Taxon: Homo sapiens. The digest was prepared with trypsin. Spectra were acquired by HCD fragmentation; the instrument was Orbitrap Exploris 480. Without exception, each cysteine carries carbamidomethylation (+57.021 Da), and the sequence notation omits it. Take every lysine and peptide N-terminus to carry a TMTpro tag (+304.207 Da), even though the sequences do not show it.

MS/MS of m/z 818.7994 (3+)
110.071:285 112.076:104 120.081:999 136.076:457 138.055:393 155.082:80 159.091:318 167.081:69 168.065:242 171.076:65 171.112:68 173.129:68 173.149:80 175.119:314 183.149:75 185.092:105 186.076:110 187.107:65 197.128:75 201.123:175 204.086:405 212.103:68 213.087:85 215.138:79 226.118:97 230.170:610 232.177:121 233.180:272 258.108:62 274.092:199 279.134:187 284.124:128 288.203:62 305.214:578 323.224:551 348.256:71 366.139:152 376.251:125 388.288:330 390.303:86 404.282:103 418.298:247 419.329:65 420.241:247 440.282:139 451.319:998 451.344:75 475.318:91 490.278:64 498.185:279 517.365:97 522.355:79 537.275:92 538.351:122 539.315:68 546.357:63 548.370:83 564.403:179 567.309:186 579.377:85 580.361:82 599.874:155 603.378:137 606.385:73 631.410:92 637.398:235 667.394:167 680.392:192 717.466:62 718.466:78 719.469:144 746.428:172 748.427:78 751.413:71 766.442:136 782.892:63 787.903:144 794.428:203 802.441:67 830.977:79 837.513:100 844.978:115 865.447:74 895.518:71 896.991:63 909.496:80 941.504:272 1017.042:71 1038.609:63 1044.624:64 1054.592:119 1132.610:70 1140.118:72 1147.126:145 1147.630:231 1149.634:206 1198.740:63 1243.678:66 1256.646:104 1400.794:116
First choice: DFINFISDKEWK, probability 99%
PTMs: only the fixed ones
Mass error: -0.5 ppm
Bonds covered: 10 of 11
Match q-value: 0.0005
Fragment matches:
imm. F	120.081
imm. W	159.091
cleaved tag	305.214
b1	420.241
y1	451.319
a2	539.315
b2	567.309
y4²⁺	599.874
y2	637.398
b3	680.392
y3-H2O	748.427
y3	766.442
b4	794.428
y8²⁺	830.977
b9²⁺	844.978
b10²⁺	909.496
b5	941.504
b6	1054.592
y4	1198.740
b8	1256.646
y6	1400.794